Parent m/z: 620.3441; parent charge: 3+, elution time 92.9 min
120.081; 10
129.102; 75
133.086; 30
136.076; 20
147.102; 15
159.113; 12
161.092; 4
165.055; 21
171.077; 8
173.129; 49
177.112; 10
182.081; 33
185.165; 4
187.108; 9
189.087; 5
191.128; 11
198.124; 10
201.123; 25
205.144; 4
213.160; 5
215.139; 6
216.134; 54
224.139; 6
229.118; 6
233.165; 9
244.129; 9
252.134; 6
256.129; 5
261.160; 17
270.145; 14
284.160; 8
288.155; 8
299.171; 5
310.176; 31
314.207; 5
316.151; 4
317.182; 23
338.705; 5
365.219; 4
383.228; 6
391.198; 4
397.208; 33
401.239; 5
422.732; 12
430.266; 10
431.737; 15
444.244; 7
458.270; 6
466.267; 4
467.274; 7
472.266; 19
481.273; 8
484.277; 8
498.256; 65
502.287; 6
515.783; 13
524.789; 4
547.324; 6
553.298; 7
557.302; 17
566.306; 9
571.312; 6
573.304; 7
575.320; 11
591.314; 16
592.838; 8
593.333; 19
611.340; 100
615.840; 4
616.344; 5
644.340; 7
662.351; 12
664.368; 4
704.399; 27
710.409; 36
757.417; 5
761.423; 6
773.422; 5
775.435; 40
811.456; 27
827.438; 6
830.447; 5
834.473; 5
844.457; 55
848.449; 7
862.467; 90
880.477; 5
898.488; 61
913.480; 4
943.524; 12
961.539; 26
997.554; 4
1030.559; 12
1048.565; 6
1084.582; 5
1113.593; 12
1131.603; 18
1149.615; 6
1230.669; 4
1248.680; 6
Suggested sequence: SLDKFLASVSTVLTSKY (confidence 99%)
PTMs: none; Elemental formula: C85H139N19O27; Theoretical neutral mass: 1858.0088 Da; Bonds covered: 15 of 16; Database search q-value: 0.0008; Protein's organism: Homo sapiens; Residues the ladder does not order: S1-L2
Annotated peaks: y5 = 611.340; b8 = 862.467; y4 = 498.256; y8 = 898.488; b8-H2O = 844.457; int. SK = 216.134; a2 = 173.129; b7 = 775.435; y6 = 710.409; y3 = 397.208; y1 = 182.081; y2 = 310.176; b6 = 704.399; y7 = 811.456; b9 = 961.539; b2 = 201.123; int. TSK = 317.182; imm(Y) = 136.076; y5-H2O = 593.333; b9-H2O++ = 472.266; b11-H2O = 1131.603; int. FL = 261.160; b5 = 591.314; b8++ = 431.737; b10-H2O++ = 515.783; b9-H2O = 943.524; b10-H2O = 1030.559; b8-H2O++ = 422.732; int. SV-CO = 159.113; imm(F) = 120.081; int. LTSK = 430.266; int. SK-H2O = 198.124; b11-H2O++ = 566.306; int. FL-CO = 233.165; int. DK = 244.129; int. SV = 187.108; int. ST-H2O = 171.077; b9++ = 481.273; a3 = 288.155; b4 = 444.244; b5-H2O = 573.304; b12 = 1248.680; int. LD = 229.118; int. LT = 215.139; b11 = 1149.615; b10 = 1048.565; y10 = 1084.582; int. ST = 189.087; int. STVL = 401.239; int. TSK-H2O = 299.171; y8-H2O = 880.477; int. VL = 213.160; b12-H2O++ M+1 = 616.344; a8 = 834.473; int. TVL = 314.207; b3 = 316.151; int. ST-CO = 161.092; b12-H2O = 1230.669; int. DKF = 391.198; int. VL-CO = 185.165; y9 = 997.554; b12-H2O++ = 615.840; b10++ = 524.789

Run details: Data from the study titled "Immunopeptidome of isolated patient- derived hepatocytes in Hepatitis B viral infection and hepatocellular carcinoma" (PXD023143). Sample origin: Homo sapiens. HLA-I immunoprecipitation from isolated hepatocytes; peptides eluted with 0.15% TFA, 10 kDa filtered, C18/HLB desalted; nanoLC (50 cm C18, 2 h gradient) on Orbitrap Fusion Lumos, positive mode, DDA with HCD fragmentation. Sample conditions: extract: HLA-I bound peptides (immunoprecipitation). No protease was added before measurement. The peptide ions were fragmented by HCD; the mass spectrometer was Orbitrap Fusion Lumos.